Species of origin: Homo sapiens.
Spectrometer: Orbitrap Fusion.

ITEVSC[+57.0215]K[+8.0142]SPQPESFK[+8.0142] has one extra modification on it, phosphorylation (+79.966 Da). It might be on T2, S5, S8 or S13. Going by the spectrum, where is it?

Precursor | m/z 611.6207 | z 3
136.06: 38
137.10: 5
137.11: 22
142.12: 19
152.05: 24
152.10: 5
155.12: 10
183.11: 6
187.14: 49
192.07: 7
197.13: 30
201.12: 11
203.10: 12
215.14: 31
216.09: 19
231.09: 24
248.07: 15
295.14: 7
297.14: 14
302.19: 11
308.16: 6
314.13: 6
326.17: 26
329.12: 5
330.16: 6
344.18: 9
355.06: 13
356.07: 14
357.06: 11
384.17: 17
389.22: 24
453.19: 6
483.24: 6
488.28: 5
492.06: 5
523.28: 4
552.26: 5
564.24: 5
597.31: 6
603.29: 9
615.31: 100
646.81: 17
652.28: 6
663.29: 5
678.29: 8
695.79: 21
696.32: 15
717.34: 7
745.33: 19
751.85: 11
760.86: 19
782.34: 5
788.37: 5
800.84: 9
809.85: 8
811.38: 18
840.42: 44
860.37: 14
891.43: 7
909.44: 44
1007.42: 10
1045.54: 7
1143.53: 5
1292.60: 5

The modified site is S8, giving ITEVSC[+57.0215]K[+8.0142]S[+79.9663]PQPESFK[+8.0142]. y10++ at 652.28, y8 at 1007.42 and y9 at 1143.53 will fit S8 but will not fit S5. Evidence: y3 at 389.22, y5 at 615.31 and y7 at 840.42. Fits S8. Does not fit S13. The ion evidence from b2 at 215.14, y11++ at 695.79 and y12++ at 745.33 matches a modified S8 and not a modification on T2.

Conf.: secure
Peaks accounted for: 155.12 is y1 | 302.19 is y2 | 389.22 is y3 | 615.31 is y5 | 308.16 is y5++ | 840.42 is y7 | 1007.42 is y8 | 1143.53 is y9 | 652.28 is y10++ | 695.79 is y11++ | 745.33 is y12++ | 809.85 is y13++ | 860.37 is y14++ | 215.14 is b2 | 344.18 is b3 | 137.11 is y1-H2O | 597.31 is y5-H2O | 909.44 is y8-H3PO4 | 1045.54 is y9-H3PO4 | 523.28 is y9-H3PO4++ | 603.29 is y10-H3PO4++ | 1292.60 is y11-H3PO4 | 646.81 is y11-H3PO4++ | 760.86 is y13-H3PO4++ | 800.84 is y13-H2O++ | 811.38 is y14-H3PO4++ | 197.13 is b2-H2O | 326.17 is b3-H2O | 187.14 is a2 | 203.10 is int(TE-CO) | 231.09 is int(TE) | 248.07 is int(SC[+57.0215]) | 297.14 is int(C[+57.0215]K[+8.0142]) | 314.13 is int(PES) | 330.16 is int(TEV) | 384.17 is int(SC[+57.0215]K[+8.0142]) | 483.24 is int(VSC[+57.0215]K[+8.0142])